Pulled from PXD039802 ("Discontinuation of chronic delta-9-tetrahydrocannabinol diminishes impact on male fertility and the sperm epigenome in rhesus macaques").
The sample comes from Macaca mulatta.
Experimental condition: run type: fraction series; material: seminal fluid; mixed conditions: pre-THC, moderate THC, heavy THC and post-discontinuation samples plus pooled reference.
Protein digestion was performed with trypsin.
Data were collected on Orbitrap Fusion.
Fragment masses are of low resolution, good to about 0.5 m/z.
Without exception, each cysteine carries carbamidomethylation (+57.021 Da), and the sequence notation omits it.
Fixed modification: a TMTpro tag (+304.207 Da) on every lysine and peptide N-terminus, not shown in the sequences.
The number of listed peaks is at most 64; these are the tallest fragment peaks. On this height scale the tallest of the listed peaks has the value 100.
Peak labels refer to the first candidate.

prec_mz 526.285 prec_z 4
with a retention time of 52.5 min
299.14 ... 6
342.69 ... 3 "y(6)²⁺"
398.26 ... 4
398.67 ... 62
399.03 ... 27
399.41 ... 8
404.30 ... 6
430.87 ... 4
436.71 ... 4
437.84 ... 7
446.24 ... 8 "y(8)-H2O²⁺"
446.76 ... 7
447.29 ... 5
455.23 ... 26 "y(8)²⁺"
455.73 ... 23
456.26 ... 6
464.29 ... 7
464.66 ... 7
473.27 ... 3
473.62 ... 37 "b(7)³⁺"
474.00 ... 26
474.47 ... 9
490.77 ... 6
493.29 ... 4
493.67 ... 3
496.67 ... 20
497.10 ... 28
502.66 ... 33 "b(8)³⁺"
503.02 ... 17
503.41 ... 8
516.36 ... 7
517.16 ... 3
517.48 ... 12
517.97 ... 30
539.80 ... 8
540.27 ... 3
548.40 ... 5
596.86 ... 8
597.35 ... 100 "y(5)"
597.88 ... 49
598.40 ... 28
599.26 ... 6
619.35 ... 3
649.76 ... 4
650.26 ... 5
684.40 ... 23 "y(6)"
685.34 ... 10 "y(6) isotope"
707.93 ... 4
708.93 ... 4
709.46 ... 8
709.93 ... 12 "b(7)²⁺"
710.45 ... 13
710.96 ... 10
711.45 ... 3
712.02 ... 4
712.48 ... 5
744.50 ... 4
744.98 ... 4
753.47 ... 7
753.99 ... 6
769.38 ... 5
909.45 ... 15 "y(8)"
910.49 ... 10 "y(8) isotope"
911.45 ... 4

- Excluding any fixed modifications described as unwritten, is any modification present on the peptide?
  No, nothing to report.

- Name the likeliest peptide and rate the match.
    KHGFDPQSPLCAH: 99%

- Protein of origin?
  Protein CREG1 (CREG1, H9EWY6), residues 137 to 149; number of other genes with the same peptide: 1.

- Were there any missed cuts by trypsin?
  1; cleavage was missed after K1.